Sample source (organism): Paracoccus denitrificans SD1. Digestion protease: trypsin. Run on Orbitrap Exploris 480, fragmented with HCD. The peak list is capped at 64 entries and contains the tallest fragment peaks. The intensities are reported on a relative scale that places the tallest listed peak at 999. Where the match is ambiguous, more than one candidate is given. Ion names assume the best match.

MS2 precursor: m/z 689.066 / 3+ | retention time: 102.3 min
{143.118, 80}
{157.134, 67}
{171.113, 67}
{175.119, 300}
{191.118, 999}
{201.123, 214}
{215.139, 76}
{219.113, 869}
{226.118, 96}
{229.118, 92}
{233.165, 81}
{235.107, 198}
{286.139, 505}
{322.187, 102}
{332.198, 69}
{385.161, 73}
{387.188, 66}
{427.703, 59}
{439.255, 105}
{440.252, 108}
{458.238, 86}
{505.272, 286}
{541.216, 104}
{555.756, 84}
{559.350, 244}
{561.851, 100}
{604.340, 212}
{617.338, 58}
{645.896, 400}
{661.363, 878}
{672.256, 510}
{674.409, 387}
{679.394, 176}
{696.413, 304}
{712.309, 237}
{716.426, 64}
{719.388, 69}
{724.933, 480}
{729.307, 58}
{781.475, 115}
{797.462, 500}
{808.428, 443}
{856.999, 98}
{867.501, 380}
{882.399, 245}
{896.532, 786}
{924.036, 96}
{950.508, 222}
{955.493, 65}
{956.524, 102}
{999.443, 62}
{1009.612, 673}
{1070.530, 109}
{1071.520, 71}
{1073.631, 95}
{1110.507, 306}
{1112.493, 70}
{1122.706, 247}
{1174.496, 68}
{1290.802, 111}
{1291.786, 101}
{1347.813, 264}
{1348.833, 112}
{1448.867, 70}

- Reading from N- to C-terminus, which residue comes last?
  Arginine, i.e. R.

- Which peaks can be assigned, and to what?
  143.118 [int LG-CO] | 171.113 [int LG] | 175.119 [y1+] | 191.118 [a2+] | 201.123 [int VT] | 215.139 [int LT] | 219.113 [b2+] | 226.118 [int GPA] | 229.118 [int DL] | 286.139 [int LGD] | 332.198 [b3+] | 387.188 [int GDLT] | 440.252 [y8-NH3++] | 559.350 [y5+] | 561.851 [y10++] | 617.338 [b6+] | 645.896 [y12++] | 674.409 [y13++] | 679.394 [y6-NH3+] | 696.413 [y6+] | 716.426 [y14-NH3++] | 724.933 [y14++] | 781.475 [y15++] | 797.462 [y7+] | 867.501 [y17++] | 896.532 [y8+] | 924.036 [y18++] | 1009.612 [y9+] | 1122.706 [y10+] | 1290.802 [y12+] | 1347.813 [y13+] | 1448.867 [y14+]

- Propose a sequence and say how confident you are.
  {"AFLGDLTGPALIVTHGITLR": 0.99}

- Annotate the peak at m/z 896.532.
  mz=896.532; ion=y8+; description=the last 8 residues (VTHGITLR), charge 1+